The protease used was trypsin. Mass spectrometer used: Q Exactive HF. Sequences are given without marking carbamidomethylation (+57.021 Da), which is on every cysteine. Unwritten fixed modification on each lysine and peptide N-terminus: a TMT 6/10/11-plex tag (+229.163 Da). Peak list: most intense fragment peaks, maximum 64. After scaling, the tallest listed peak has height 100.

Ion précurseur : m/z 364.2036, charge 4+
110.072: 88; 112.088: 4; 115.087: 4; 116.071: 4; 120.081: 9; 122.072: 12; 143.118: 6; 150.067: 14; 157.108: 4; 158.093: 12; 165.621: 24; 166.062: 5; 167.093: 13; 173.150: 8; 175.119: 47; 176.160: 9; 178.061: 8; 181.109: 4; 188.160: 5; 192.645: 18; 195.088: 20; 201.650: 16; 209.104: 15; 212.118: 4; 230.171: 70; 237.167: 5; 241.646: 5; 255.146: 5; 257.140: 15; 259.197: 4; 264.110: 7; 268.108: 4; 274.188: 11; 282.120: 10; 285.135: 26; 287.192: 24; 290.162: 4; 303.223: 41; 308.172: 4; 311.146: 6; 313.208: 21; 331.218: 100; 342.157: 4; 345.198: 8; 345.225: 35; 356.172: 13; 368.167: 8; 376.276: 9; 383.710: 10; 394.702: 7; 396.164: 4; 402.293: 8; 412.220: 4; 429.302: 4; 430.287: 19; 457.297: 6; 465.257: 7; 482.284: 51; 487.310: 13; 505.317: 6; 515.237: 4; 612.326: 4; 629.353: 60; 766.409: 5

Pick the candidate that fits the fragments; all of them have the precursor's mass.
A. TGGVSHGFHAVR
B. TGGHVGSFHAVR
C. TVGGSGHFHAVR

It is C, TVGGSGHFHAVR.

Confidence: 99%
Ions assigned:
175.119	y1
274.188	y2
345.225	y3
482.284	y4
241.646	y4++
629.353	y5
766.409	y6
383.710	y6++
412.220	y7++
331.218	b1
430.287	b2
487.310	b3
157.108	y1-H2O
158.093	y1-NH3
465.257	y4-NH3
612.326	y5-NH3
303.223	a1
402.293	a2
167.093	GH-CO internal
181.109	HA-CO internal
195.088	GH internal
209.104	HA internal
257.140	HF-CO internal
264.110	SGH-H2O internal
282.120	SGH internal
285.135	HF internal
308.172	HAV internal
342.157	GHF internal
356.172	FHA internal
110.072	immonium H
112.088	immonium R-NH3
120.081	immonium F
230.171	cleaved tag